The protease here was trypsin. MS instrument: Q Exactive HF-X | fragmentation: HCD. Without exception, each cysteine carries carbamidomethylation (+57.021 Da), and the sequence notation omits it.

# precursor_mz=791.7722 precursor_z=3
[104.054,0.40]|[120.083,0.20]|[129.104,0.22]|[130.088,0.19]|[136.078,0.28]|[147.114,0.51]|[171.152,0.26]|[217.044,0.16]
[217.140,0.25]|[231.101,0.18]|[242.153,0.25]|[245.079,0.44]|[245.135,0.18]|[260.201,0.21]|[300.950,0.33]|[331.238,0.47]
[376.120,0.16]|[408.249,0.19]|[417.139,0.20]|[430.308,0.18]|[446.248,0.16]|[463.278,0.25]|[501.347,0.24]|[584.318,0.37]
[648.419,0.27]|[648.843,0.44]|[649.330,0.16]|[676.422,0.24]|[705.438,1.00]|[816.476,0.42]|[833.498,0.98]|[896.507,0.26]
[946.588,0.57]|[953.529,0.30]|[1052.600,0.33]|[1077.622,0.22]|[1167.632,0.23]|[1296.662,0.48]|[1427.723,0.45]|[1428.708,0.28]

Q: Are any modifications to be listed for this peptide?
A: Nope.

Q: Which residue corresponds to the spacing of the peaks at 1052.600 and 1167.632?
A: Gap 115.032: aspartate (D), residue mass 115.027.

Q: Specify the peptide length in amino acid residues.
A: 23 amino acid residues.

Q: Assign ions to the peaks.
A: 147.11 [y1 +K] | 260.20 [y2 +I] | 331.24 [y3 +A] | 430.31 [y4 +V] | 501.35 [y5 +A] | 648.42 [y6 +F] | 705.44 [y7 +G] | 833.50 [y8 +Q] | 946.59 [y9 +I] | 1077.62 [y10 +M] | 676.42 [b7] | 896.51 [b9 +GY] | 953.53 [b10 +G] | 1052.60 [b11 +V] | 1167.63 [b12 +D] | 584.32 [b12^2] | 1296.66 [b13 +E] | 648.84 [b13^2] | 1427.72 [b14 +M] | 129.10 [y1-18] | 130.09 [y1-17] | 816.48 [y8-17] | 171.15 [a2] | 217.14 [MI-28 internal] | 242.15 [IQ internal] | 245.08 [DE internal] | 245.14 [MI internal] | 376.12 [DEM internal] | 446.25 [IQGF internal] | 104.05 [immonium M] | 120.08 [immonium F] | 136.08 [immonium Y]

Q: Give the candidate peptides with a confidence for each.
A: VVGLHGIGYGVDEMIQGFAVAIK
Est. probability: 99%
Also possible: none in contention